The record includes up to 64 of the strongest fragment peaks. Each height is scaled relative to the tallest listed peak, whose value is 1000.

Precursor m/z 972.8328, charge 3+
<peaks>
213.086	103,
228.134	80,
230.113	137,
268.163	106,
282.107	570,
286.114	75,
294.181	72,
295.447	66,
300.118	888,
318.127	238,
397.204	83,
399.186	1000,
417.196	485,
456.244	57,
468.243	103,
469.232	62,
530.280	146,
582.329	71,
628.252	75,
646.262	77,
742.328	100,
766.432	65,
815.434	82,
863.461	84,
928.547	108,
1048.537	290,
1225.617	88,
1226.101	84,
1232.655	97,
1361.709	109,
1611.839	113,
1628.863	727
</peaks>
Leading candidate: [+42.0106]-STSVISSNEDLLPGIEAINANNLDLFK
Confidence: 0.40
Could also be: none in contention
What each peak is:
ion	m/z
y2	294.181
y7	863.461
y9	1048.537
y11	1232.655
y12	1361.709
y15	1628.863
b3	318.127
b4	417.196
b5	530.280
y15-NH3	1611.839
b2-H2O	213.086
b3-H2O	300.118
b4-H2O	399.186
internal IN	228.134
internal LPG	268.163
internal PGIE	397.204
internal NLDL	456.244
internal PGIEA	468.243

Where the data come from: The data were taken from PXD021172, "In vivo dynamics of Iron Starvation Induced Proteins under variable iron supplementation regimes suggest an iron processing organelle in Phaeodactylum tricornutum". The sample was obtained from Phaeodactylum tricornutum. The study follows the in vivo localisation of fluorescently tagged iron starvation induced proteins in the diatom Phaeodactylum tricornutum under different iron sources and iron status. A global proteomic analysis compared iron-deficient cells with iron-deficient cells exposed to the siderophore-analogue gallium-desferrichrome (Ga(III)-DFCH) to identify cellular responses to siderophores. The enzyme used for digestion was trypsin. Run on Q Exactive Plus.